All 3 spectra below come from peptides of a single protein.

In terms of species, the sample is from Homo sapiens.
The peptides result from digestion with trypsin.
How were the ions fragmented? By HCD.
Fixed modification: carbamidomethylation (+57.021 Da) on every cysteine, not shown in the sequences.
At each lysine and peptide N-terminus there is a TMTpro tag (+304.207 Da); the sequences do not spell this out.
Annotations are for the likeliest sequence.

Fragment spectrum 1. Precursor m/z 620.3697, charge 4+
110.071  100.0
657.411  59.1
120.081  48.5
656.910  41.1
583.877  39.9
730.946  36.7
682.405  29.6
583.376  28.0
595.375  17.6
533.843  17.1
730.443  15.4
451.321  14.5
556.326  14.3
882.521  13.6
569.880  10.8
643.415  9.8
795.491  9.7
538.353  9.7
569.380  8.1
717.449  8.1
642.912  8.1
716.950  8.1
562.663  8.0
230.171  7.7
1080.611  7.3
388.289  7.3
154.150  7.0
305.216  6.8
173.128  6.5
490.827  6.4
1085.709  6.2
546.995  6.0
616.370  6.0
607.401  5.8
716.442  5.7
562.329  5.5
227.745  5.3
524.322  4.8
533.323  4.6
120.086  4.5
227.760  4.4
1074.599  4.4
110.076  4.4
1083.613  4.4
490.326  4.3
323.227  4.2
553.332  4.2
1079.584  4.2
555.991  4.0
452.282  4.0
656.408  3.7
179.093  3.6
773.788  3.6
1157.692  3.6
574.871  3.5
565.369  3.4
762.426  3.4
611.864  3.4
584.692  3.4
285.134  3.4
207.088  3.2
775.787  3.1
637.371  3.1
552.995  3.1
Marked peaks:
451.32	y1 +K
538.35	y2 +S
595.38	y3 +G
682.41	y4 +S
795.49	y5 +L
882.52	y6 +S
490.33	b3^2 +KLE
533.84	b4^2 +S
583.38	b5^2 +V
656.91	b6^2 +F
730.44	b7^2 +F
285.13	internal FH
110.07	Imm-H
120.08	Imm-F
305.22	intact tag
583.88	b5^2 13C
657.41	b6^2 13C
Rank 1: KLESVFFHSLSGSK
Certainty: firm
Other candidates: none found

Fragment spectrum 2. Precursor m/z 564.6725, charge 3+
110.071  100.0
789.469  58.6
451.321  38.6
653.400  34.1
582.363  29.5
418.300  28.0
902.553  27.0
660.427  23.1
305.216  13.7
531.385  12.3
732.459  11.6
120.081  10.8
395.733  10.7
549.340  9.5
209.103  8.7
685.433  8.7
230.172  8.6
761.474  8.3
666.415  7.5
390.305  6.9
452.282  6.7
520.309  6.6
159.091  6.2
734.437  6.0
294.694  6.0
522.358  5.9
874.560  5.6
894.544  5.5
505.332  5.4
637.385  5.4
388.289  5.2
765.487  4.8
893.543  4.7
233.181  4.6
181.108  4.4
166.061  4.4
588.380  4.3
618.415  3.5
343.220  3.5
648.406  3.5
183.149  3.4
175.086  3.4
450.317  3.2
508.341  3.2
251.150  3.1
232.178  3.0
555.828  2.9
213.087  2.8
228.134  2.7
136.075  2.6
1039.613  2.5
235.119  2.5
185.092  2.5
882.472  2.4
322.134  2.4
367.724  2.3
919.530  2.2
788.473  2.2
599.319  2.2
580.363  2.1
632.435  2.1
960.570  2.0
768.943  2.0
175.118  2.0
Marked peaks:
451.32	y1 +K
582.36	y2 +M
653.40	y3 +A
395.73	y4^2 +H
418.30	b1 +L
531.39	b2 +L
660.43	b3 +E
789.47	b4 +E
902.55	b5 +I
1039.61	b6 +H
520.31	b6^2
555.83	b7^2 +A
390.31	a1
632.44	a3
761.47	a4
874.56	a5
181.11	internal HA-CO
209.10	internal HA
251.15	internal IH
110.07	Imm-H
305.22	intact tag
Rank 1: LLEEIHAMK
Certainty: firm
Other candidates: none found
Probably mixed in: LFTVQIPHK, 3+, precursor 564.36. Ions: y2 588.38, b3 666.42, y3 685.43, b4 765.49, b5 893.54

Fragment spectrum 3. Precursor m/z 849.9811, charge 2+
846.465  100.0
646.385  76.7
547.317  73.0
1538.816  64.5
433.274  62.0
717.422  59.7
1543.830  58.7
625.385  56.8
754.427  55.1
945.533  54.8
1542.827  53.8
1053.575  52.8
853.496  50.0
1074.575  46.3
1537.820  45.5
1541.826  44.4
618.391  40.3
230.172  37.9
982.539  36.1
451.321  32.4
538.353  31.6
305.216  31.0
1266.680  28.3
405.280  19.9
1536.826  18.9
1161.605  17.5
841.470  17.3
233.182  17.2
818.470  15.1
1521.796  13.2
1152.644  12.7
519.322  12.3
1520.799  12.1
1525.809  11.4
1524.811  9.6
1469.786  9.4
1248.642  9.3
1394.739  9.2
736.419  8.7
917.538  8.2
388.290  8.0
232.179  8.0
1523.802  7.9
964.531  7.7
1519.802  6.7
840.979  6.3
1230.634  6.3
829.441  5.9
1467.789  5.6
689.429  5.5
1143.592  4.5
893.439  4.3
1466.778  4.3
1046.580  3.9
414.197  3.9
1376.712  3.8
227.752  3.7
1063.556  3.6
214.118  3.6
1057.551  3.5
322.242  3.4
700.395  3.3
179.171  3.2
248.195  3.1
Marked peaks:
451.32	y1 +K
538.35	y2 +S
625.39	y3 +S
754.43	y4 +E
853.50	y5 +V
982.54	y6 +E
1053.58	y7 +A
1152.64	y8 +V
1266.68	y9 +N
433.27	b1 +Q
547.32	b2 +N
646.39	b3 +V
717.42	b4 +A
846.47	b5 +E
945.53	b6 +V
1074.58	b7 +E
1161.61	b8 +S
1248.64	b9 +S
736.42	y4-H2O
964.53	y6-H2O
700.40	b4-NH3
829.44	b5-NH3
1057.55	b7-NH3
1143.59	b8-H2O
1230.63	b9-H2O
405.28	a1
519.32	a2
618.39	a3
689.43	a4
818.47	a5
917.54	a6
1046.58	a7
840.98	p-H2O^2
841.47	p-NH3^2
214.12	internal NV
414.20	internal NVAE
305.22	intact tag
Rank 1: QNVAEVESSK
Certainty: firm
Other candidates: none found

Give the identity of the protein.
Serum response factor-binding protein 1 (SRFBP1, Q8NEF9).

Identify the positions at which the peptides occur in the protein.
LLEEIHAMK (58-66), QNVAEVESSK (128-137), KLESVFFHSLSGSK (339-352).

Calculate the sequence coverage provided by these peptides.
The protein has 429 residues and they cover 33 of them (8%).